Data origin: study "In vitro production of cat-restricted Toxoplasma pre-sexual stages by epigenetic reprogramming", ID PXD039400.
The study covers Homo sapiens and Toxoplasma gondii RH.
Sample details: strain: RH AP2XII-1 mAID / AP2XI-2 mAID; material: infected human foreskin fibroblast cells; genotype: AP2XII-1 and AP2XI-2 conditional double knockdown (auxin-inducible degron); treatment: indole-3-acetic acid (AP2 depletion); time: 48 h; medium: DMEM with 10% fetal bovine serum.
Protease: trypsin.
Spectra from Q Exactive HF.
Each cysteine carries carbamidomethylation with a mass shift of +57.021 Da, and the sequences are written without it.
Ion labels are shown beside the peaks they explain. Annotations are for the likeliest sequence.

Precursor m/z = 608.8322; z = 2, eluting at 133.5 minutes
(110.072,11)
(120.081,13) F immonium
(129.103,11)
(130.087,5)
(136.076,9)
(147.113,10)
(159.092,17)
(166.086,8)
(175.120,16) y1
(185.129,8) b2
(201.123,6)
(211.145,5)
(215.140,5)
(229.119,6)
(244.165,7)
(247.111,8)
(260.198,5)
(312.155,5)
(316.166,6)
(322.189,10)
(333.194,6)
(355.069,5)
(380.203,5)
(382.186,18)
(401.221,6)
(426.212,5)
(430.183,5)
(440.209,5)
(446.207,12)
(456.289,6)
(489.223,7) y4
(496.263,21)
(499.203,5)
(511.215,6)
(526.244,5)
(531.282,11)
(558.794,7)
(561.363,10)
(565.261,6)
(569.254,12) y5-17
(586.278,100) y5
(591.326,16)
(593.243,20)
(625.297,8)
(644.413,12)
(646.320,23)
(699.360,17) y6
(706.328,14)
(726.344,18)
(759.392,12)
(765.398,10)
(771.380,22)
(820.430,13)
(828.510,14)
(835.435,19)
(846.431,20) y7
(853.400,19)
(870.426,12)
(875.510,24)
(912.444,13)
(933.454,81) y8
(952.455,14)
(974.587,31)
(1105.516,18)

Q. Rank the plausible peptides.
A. ALVSFLPPGCR, very high

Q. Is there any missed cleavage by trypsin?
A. No site was missed.

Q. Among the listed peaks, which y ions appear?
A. y1, y4, y5, y6, y7 and y8.

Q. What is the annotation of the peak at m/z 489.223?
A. That's y4 at m/z 489.223, in other words the last 4 residues (PGCR), charge 1+.

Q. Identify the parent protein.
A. RNA recognition motif-containing protein (BN1205_038680, A0A0F7URW8, Toxoplasma gondii), residues 320 to 330 (other genes whose proteins hold it: 1).